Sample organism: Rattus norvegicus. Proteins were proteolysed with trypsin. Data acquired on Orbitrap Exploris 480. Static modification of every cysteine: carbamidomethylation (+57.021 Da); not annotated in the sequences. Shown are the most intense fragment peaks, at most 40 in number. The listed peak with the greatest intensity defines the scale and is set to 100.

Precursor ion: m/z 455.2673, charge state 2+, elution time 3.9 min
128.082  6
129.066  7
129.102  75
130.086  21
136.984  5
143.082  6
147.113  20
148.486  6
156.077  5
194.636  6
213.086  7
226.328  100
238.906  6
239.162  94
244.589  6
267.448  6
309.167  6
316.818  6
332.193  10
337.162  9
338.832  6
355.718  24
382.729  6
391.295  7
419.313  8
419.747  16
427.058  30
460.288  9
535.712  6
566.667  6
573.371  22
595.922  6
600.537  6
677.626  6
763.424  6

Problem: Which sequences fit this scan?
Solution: AGAHLKGGAK [99%]

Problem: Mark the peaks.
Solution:
b_2	129.066
y_1-H2O	129.102
y_1-NH3	130.086
y_1	147.113
a_4	309.167
y_4	332.193
b_4	337.162
y_7 2+	355.718
y_8-NH3 2+	382.729
y_9 2+	419.747
y_5	460.288
y_6	573.371
b_9	763.424

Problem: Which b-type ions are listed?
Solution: b2, b4 and b9.

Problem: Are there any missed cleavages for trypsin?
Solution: 1, on the C-terminal side of K6.

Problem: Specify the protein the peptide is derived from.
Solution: Glyceraldehyde-3-phosphate dehydrogenase (Gapdh, P04797), residues 106 to 115 (shared; other genes: 8).